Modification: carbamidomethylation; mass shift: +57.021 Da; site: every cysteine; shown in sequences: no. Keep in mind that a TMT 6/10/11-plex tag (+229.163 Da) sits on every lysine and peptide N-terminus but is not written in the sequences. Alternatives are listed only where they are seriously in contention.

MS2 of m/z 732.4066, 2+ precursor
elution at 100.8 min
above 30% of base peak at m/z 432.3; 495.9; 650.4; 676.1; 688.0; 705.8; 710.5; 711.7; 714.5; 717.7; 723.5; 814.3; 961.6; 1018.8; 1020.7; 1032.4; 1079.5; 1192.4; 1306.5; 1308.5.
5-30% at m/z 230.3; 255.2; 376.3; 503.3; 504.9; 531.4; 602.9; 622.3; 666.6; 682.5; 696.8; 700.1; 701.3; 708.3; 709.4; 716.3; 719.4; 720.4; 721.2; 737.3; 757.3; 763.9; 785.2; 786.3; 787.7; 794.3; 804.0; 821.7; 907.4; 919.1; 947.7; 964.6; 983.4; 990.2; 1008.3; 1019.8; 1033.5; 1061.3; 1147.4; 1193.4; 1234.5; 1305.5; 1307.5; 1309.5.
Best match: SDAFSGLTALPR
Certainty: confident, 99%
Share of listed intensity explained: 37%
Bonds covered: 10 of 11
Taxon: Homo sapiens
Order not shown by the fragments: P11-R12
Peak labels:
255.2	y(2)-NH3
432.3	b(2)
503.3	b(3)
622.3	a(4)
650.4	b(4)
719.4	b(5)-H2O
723.5	prec-H2O++
737.3	b(5)
794.3	b(6)
814.3	y(8)
907.4	b(7)
961.6	y(9)
1008.3	b(8)
1032.4	y(10)
1033.5	y(10) isotope
1079.5	b(9)
1147.4	y(11)
1192.4	b(10)
1193.4	b(10) isotope

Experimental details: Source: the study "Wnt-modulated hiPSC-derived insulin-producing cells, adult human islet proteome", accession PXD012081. Origin (species): Homo sapiens. Experimental condition: run type: fraction series; material: hiPSC-derived pancreatic endocrine cells and adult pancreatic islets (mixed in TMT pool); extract: basic pH reversed-phase peptide fraction. Digestion enzyme: trypsin. MS2 spectra: CID, acquired on Orbitrap Fusion. Low-resolution MS/MS; allow 0.5 m/z on fragment masses.